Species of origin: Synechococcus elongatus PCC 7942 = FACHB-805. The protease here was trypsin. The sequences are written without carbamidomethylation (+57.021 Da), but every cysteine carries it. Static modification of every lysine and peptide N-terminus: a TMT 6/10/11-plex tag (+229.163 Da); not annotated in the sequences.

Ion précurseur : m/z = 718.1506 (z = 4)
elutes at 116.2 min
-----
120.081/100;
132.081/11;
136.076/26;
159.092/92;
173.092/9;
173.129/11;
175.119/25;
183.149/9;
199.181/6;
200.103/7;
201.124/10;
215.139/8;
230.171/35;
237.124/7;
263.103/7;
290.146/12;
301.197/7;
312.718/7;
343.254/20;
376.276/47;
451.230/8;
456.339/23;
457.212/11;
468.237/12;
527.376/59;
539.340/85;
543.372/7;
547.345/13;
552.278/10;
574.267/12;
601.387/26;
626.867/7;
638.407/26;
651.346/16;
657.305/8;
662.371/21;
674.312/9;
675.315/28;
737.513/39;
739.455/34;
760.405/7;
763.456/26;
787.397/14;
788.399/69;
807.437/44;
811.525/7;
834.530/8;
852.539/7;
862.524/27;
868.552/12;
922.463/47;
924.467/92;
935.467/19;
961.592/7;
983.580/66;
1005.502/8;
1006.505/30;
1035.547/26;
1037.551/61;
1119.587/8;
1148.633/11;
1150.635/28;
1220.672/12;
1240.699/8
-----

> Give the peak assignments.
136.076: Y immonium
159.092: W immonium
230.171: tag ion
343.254: b1
376.276: y1
456.339: b2
457.212: int. PLMD
527.376: b3
539.340: y2
638.407: y3
737.513: b5
739.455: y4
834.530: y5-H2O
852.539: y5
868.552: b6
983.580: b7
1240.699: b9

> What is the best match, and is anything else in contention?
LIAPLMDWAAQTYADQLTVYK (very strong, 99%)

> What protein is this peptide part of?
Thioredoxin (Synpcc7942_1793, Q31M96), residues 37 to 57; the same sequence is also encoded elsewhere (other genes: 1).

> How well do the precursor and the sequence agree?
Calc. m/z 718.1448, error +8.1 ppm.